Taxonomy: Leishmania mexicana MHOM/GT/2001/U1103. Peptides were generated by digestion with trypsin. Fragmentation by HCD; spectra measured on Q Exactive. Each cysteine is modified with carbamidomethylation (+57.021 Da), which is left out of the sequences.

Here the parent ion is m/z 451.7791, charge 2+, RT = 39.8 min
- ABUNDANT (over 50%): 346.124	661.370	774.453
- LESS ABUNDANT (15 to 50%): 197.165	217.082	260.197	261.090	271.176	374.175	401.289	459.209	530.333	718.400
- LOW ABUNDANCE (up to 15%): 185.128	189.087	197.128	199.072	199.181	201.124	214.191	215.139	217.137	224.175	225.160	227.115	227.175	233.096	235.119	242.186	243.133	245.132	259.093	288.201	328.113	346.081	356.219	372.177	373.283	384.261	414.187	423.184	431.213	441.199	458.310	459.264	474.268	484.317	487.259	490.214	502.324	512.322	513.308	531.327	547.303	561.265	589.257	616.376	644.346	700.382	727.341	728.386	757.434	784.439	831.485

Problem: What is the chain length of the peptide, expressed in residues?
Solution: Number of residues: 7.

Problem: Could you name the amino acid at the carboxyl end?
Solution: R = arginine.

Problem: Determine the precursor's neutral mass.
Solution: Evaluating 2 × (m/z − 1.00728) gives 901.544 Da.

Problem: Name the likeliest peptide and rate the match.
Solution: KLMELLR
Confidence: high
Close rivals: none found

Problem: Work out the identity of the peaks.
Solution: a2+ 214.191, b2-H2O+ 224.175, b2-NH3+ 225.160, b2+ 242.186, y2-NH3+ 271.176, y2+ 288.201, int ELL 356.219, int LME 374.175, y3-NH3+ 384.261, y3+ 401.289, int LMEL 487.259, y4-H2O+ 512.322, y4-NH3+ 513.308, y4+ 530.333, y5-NH3+ 644.346, y5+ 661.370, y6-NH3+ 757.434, y6+ 774.453

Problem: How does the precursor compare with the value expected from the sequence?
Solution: Referenced to the computed m/z of 451.7782, the error is +1.9 ppm.

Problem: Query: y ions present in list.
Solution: y2, y3, y4, y5 and y6.

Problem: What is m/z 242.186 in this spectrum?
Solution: The signal at m/z 242.186 corresponds to b2+, namely the first 2 residues (KL), charge 1+.

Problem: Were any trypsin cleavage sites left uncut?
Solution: The peptide has 1, after K1.